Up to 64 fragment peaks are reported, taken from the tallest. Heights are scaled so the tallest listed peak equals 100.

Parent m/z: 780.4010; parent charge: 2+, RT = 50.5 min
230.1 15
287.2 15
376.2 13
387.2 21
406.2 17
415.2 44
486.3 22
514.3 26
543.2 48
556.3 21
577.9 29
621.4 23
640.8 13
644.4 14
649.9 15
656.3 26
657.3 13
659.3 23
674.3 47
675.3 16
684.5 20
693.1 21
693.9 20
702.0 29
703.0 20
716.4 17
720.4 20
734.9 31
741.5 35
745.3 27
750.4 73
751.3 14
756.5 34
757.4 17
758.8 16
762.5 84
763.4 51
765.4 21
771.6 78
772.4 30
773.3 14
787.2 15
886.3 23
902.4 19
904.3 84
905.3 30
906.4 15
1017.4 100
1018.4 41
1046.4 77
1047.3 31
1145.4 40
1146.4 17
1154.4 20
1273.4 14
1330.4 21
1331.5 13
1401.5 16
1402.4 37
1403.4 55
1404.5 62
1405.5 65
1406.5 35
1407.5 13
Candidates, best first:
- (tmt)-GQVC(cam)VMIHSGSR (prob. 99%)
Modified residues: a TMT 6/10/11-plex tag on the N-terminus and carbamidomethylation on C4
Share of listed intensity explained: 48%
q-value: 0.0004
Fragment ions: 406.2 is y4, 543.2 is y5, 787.2 is y7, 886.3 is y8, 1046.4 is y9, 1145.4 is y10, 1273.4 is y11, 287.2 is b1, 415.2 is b2, 514.3 is b3, 674.3 is b4, 904.3 is b6, 1017.4 is b7, 1154.4 is b8, 577.9 is b8++, 621.4 is b9++, 649.9 is b10++, 387.2 is a2, 486.3 is a3, 745.3 is a5, 656.3 is y6 or b4-H2O, 771.6 is prec-H2O++, 675.3 is b4 13C, 905.3 is b6 13C, 1018.4 is b7 13C, 1047.3 is y9 13C, 1146.4 is y10 13C

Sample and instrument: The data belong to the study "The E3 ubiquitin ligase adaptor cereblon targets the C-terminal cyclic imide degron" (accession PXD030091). The study's record names Homo sapiens and Bos taurus. Conditions of this sample: strain: MM.1S; material: cells. The protease used was trypsin. Instrument and fragmentation method: Orbitrap Fusion Lumos, CID. MS2 resolution: low (0.5 m/z tolerance).